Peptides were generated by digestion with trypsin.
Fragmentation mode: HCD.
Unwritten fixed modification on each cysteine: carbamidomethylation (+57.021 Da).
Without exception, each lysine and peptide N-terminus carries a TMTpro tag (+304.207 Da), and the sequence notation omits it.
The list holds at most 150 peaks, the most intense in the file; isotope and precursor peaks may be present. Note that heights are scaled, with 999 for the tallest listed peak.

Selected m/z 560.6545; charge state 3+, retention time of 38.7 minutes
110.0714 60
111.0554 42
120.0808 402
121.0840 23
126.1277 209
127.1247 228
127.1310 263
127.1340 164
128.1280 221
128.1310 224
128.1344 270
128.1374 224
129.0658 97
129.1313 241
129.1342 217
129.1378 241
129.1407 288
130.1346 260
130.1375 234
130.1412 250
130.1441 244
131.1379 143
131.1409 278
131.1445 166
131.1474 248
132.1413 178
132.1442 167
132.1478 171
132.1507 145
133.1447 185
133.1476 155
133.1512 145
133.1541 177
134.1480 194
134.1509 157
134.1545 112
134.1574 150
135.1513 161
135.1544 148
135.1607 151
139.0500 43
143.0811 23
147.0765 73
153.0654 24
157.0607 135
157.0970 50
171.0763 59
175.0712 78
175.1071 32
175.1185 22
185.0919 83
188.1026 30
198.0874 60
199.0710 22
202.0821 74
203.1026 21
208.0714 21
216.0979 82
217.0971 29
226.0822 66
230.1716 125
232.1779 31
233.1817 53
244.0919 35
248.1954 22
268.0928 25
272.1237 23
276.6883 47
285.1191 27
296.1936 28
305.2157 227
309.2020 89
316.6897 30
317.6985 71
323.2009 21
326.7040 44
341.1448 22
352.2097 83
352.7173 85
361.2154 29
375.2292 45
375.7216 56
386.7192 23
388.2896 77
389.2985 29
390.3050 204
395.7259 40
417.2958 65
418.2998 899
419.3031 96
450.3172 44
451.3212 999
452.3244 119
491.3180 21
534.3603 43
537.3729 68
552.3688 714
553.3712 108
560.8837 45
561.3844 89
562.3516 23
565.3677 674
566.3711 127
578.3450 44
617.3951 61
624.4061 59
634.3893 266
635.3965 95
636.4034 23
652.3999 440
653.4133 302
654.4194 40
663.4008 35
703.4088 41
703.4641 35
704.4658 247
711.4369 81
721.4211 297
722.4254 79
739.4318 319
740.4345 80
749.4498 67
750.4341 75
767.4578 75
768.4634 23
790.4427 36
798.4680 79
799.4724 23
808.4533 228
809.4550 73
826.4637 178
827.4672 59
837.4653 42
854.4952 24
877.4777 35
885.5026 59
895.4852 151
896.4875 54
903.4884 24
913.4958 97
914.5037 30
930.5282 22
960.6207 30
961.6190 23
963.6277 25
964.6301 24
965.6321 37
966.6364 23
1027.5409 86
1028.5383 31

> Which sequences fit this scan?
LFSSSSNTTK
Certainty: 0.99

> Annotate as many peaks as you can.
* 451.3212 = y1+
* 552.3688 = y2+
* 276.6883 = y2++
* 653.4133 = y3+
* 767.4578 = y4+
* 854.4952 = y5+
* 418.2998 = b1+
* 565.3677 = b2+
* 652.3999 = b3+
* 739.4318 = b4+
* 826.4637 = b5+
* 913.4958 = b6+
* 1027.5409 = b7+
* 534.3603 = y2-H2O+
* 749.4498 = y4-H2O+
* 750.4341 = y4-NH3+
* 375.2292 = y4-H2O++
* 375.7216 = y4-NH3++
* 837.4653 = y5-NH3+
* 634.3893 = b3-H2O+
* 721.4211 = b4-H2O+
* 808.4533 = b5-H2O+
* 895.4852 = b6-H2O+
* 390.3050 = a1+
* 537.3729 = a2+
* 624.4061 = a3+
* 711.4369 = a4+
* 798.4680 = a5+
* 885.5026 = a6+
* 147.0765 = SS-CO internal
* 157.0607 = SS-H2O internal
* 175.0712 = SS internal
* 175.1071 = TT-CO internal
* 185.0919 = TT-H2O internal
* 188.1026 = NT-CO internal
* 198.0874 = NT-H2O internal
* 202.0821 = SN internal
* 203.1026 = TT internal
* 216.0979 = NT internal
* 120.0808 = Imm-F
* 305.2157 = tag ion
* 126.1277 = reporter
* 127.1247 = reporter
* 127.1310 = reporter
* 127.1340 = reporter
* 128.1280 = reporter
* 128.1310 = reporter
* 128.1344 = reporter
* 128.1374 = reporter
* 129.1313 = reporter
* 129.1342 = reporter
* 129.1378 = reporter
* 129.1407 = reporter
* 130.1346 = reporter
* 130.1375 = reporter
* 130.1412 = reporter
* 130.1441 = reporter
* 131.1379 = reporter
* 131.1409 = reporter
* 131.1445 = reporter
* 131.1474 = reporter
* 132.1413 = reporter
* 132.1442 = reporter
* 132.1478 = reporter
* 132.1507 = reporter
* 133.1447 = reporter
* 133.1476 = reporter
* 133.1512 = reporter
* 133.1541 = reporter
* 134.1480 = reporter
* 134.1509 = reporter
* 134.1545 = reporter
* 134.1574 = reporter
* 135.1513 = reporter
* 135.1544 = reporter
* 135.1607 = reporter
* 121.0840 = Imm-F isotope
* 419.3031 = b1+ isotope
* 452.3244 = y1+ isotope
* 553.3712 = y2+ isotope
* 566.3711 = b2+ isotope
* 635.3965 = b3-H2O+ isotope
* 636.4034 = b3-H2O+ 2nd isotope
* 654.4194 = y3+ isotope
* 722.4254 = b4-H2O+ isotope
* 740.4345 = b4+ isotope
* 768.4634 = y4+ isotope
* 799.4724 = a5+ isotope
* 809.4550 = b5-H2O+ isotope
* 827.4672 = b5+ isotope
* 896.4875 = b6-H2O+ isotope
* 914.5037 = b6+ isotope
* 1028.5383 = b7+ isotope

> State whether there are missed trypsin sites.
Zero.

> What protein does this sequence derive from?
C-Jun-amino-terminal kinase-interacting protein 4 (SPAG9, O60271), residues 559 to 568.

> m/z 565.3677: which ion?
The ion observed at m/z 565.3677 is b2+. It represents the first 2 residues (LF), charge 1+.

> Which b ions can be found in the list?
b1, b2, b3, b4, b5, b6 and b7.